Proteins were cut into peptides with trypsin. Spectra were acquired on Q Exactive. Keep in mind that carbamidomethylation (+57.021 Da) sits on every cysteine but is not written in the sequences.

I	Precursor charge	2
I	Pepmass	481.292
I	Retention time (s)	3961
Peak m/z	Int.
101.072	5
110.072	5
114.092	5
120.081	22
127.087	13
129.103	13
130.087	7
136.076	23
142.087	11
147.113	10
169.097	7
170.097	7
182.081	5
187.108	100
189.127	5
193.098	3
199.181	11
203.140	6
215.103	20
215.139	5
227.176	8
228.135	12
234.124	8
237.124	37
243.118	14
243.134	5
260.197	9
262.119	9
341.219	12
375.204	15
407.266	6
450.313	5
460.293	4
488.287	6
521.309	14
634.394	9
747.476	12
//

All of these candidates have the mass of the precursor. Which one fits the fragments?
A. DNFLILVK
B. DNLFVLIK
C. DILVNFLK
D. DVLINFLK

D, namely DVLINFLK.

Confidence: near certain, 99%
Peaks accounted for:
| m/z | ion |
|---|---|
| 187.11 | a2 |
| 120.08 | Imm-F |
| 215.10 | b2 |
| 375.20 | internal INF |
| 521.31 | y4 |
| 129.10 | y1-H2O |
| 228.14 | internal IN |
| 341.22 | internal LIN |
| 747.48 | y6 |
| 199.18 | internal LI-CO |
| 147.11 | y1 |
| 634.39 | y5 |
| 260.20 | y2 |
| 262.12 | internal NF |
| 234.12 | internal NF-CO |
| 227.18 | internal LI |
| 130.09 | y1-NH3 |
| 407.27 | y3 |
| 488.29 | internal LINF |